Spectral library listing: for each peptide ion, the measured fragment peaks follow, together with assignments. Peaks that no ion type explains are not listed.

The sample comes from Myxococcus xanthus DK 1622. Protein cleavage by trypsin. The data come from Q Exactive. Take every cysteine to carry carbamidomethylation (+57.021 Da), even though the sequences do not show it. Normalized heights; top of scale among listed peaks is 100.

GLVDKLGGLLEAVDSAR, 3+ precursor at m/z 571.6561
143.118 / 100 <a2>
171.113 / 37 <b2>
175.119 / 41 <y1>
201.088 / 8 <internal EA>
215.139 / 14 <internal LE-CO>
228.133 / 7 <internal LGG>
243.134 / 28 <internal LE>
244.129 / 8 <internal DK>
333.187 / 59 <y3>
448.215 / 80 <y4>
456.278 / 7 <internal LVDK>
547.284 / 43 <y5>
618.319 / 87 <y6>
683.405 / 24 <b7>
729.350 / 8 <y7-H2O>
740.430 / 12 <b8>
747.364 / 96 <y7>
853.514 / 38 <b9>
860.441 / 24 <y8>
1087.582 / 30 <y11>
Conf.: 0.99

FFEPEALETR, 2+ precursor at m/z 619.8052
86.097 / 22 <imm(L/I)>
102.056 / 8 <imm(E)>
120.081 / 100 <imm(F)>
175.119 / 12 <y1>
185.129 / 3 <internal AL>
199.108 / 5 <internal EP-CO>
201.087 / 3 <internal EA>
209.092 / 6 <internal EP-H2O>
227.103 / 6 <internal EP>
249.123 / 3 <internal FE-CO>
267.149 / 92 <a2>
276.167 / 18 <y2>
277.119 / 9 <internal FE>
295.144 / 39 <b2>
298.140 / 5 <internal PEA>
405.209 / 10 <y3>
408.217 / 17 <y7(2+)>
424.187 / 4 <b3>
518.293 / 8 <y4>
540.265 / 3 <internal PEALE>
589.332 / 17 <y5>
700.364 / 3 <y6-H2O>
718.374 / 10 <y6>
798.398 / 3 <y7-NH3>
815.426 / 90 <y7>
926.460 / 7 <y8-H2O>
944.469 / 25 <y8>
1091.537 / 4 <y9>
Conf.: 0.99

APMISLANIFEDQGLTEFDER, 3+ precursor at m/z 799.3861
169.097 / 22 <b2>
173.129 / 9 <internal IS-CO>
175.119 / 44 <y1>
185.129 / 6 <internal LA>
197.129 / 38 <internal LT-H2O>
201.123 / 9 <internal IS>
215.139 / 6 <internal LT>
244.094 / 16 <internal DQ>
249.124 / 11 <internal FE-CO>
277.118 / 17 <internal FE>
304.162 / 76 <y2>
342.185 / 10 <internal PMI>
385.228 / 9 <a4>
392.144 / 12 <internal FED>
413.222 / 10 <b4>
419.189 / 15 <y3>
429.216 / 6 <internal PMIS>
566.256 / 33 <y4>
613.337 / 14 <b6>
684.376 / 17 <b7>
695.295 / 34 <y5>
796.347 / 100 <y6>
894.476 / 10 <b9-NH3>
909.439 / 23 <y7>
911.504 / 29 <b9>
966.451 / 75 <y8>
1094.513 / 12 <y9>
1209.546 / 22 <y10>
1338.591 / 15 <y11>
Conf.: 0.99

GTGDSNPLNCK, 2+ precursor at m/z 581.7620
84.082 / 98 <imm(K-NH3)>
86.097 / 25 <imm(L/I)>
87.056 / 5 <imm(N)>
101.108 / 5 <imm(K)>
129.103 / 78 <y1-H2O>
130.087 / 6 <y1-NH3>
131.082 / 48 <a2>
141.066 / 23 <b2-H2O>
147.113 / 10 <y1>
159.076 / 41 <b2>
198.088 / 17 <b3-H2O>
307.144 / 30 <y2>
313.114 / 8 <b4-H2O>
325.188 / 8 <internal NPL>
404.159 / 8 <y3-NH3>
421.188 / 37 <y3>
631.324 / 100 <y5>
745.365 / 11 <y6>
832.391 / 17 <y7>
1004.443 / 25 <y9>
Conf.: 0.99